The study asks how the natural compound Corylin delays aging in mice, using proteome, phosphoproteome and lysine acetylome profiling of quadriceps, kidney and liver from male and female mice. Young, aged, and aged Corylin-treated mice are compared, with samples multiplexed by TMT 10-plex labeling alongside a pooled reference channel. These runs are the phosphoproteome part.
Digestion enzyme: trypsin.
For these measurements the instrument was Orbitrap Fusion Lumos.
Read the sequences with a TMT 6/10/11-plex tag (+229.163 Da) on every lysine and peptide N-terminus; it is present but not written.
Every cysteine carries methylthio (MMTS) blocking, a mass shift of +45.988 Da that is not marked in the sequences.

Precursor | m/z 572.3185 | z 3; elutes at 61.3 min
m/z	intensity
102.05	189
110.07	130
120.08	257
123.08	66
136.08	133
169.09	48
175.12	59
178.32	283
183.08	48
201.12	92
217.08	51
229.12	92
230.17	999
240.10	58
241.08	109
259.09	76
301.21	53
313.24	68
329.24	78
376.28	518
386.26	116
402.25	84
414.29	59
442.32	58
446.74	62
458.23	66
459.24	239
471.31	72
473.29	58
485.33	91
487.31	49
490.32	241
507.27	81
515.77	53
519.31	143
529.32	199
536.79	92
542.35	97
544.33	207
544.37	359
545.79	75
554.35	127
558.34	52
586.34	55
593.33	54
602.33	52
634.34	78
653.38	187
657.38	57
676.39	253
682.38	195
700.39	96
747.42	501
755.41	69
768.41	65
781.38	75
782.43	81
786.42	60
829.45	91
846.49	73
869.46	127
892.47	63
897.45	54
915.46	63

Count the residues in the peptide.
The peptide has 11 residues.

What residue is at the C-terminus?
Lysine [K].

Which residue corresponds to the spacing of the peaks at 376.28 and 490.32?
Difference 114.04, in line with asparagine (N) (residue mass 114.04).

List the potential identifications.
ALDFAVSEYNK
Probability: 99%
Alternatives: n/a

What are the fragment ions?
{"y1": 376.28, "y2": 490.32, "y3": 653.38, "y4": 782.43, "y5": 869.46, "b1": 301.21, "b2": 414.29, "b3": 529.32, "b4": 676.39, "b5": 747.42, "b6": 846.49, "y2-NH3": 473.29, "imm E": 102.05, "imm F": 120.08, "imm Y": 136.08, "intact tag": 230.17}

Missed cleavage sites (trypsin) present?
No site was missed.

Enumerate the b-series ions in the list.
b1, b2, b3, b4, b5 and b6.

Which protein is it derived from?
Cystatin-C (Cst3, P21460), residues 46 to 56.